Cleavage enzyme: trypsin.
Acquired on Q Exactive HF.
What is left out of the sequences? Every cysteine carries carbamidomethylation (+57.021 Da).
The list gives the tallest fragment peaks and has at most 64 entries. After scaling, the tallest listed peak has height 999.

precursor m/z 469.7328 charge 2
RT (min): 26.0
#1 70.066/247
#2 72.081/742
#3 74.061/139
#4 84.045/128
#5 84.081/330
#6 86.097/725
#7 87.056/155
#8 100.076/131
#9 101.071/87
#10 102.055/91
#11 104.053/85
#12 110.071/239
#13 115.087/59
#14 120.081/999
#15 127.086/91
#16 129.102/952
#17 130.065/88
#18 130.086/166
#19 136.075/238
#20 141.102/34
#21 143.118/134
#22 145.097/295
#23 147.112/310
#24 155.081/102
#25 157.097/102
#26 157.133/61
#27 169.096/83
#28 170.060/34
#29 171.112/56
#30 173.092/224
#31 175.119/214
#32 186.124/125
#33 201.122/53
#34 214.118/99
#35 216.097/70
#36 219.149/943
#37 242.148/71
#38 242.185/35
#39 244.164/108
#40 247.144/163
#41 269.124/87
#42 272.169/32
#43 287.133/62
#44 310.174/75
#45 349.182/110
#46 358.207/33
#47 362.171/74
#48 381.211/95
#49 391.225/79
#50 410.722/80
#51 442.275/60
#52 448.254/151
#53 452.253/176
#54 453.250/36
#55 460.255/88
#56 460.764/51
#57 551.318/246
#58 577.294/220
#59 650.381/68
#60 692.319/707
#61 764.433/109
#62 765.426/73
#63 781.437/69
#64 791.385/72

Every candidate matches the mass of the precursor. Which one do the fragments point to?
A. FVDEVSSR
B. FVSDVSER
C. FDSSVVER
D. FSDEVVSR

Best fit: A

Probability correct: 99%
Identified fragments:
m/z 72.08: immonium V
m/z 84.05: immonium E-H2O
m/z 102.06: immonium E
m/z 120.08: immonium F
m/z 175.12: y1
m/z 219.15: a2
m/z 247.14: b2
m/z 349.18: y3
m/z 362.17: b3
m/z 448.25: y4
m/z 577.29: y5
m/z 692.32: y6
m/z 791.39: y7